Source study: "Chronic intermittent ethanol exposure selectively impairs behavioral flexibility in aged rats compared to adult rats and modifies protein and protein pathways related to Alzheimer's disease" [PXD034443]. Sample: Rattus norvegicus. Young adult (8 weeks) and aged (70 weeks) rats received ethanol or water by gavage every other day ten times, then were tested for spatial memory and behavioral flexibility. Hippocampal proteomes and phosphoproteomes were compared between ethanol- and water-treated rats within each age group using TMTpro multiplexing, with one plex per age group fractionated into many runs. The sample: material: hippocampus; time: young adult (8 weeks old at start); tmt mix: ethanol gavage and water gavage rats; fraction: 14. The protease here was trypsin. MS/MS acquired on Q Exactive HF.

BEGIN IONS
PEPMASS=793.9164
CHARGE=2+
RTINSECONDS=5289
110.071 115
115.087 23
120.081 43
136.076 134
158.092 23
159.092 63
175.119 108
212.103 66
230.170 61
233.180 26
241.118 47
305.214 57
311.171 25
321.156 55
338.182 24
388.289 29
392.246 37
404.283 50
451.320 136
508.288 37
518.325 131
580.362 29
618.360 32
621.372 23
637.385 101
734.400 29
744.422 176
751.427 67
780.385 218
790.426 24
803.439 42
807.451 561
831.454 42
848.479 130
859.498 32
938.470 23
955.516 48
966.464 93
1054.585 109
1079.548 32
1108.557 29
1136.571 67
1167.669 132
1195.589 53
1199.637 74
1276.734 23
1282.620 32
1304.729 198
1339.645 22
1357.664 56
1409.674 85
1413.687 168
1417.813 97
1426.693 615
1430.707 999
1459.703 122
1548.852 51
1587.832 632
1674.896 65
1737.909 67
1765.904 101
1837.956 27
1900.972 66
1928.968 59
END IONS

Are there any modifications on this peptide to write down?
Modified: yes (a TMTpro tag on the N-terminus).

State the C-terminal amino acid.
R, arginine.

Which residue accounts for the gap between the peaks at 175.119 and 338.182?
Gap of 163.063 observed, consistent with residue mass 163.063 for tyrosine (Y).

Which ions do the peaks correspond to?
807.451: y6, 780.385: b4, 136.076: Y immonium, 175.119: y1, 966.464: b5, 1136.571: b7, 159.092: W immonium, 305.214: tag ion, 321.156: y2-NH3, 1195.589: y9, 508.288: y4, 392.246: b1, 1079.548: b6, 1108.557: y8, 790.426: y6-NH3, 338.182: y2, 938.470: a5, 621.372: y5, 158.092: y1-NH3

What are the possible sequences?
[+304.2071]-SSWDWIGLYR
Conf.: very strong

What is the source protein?
Phosphatidylinositol 4,5-bisphosphate 5-phosphatase A (Inpp5j, Q9JMC1), residues 763 to 772.

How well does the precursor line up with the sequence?
Referenced to the computed m/z of 793.9180, the error is -2.0 ppm.

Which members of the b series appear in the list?
b1, b4, b5, b6 and b7.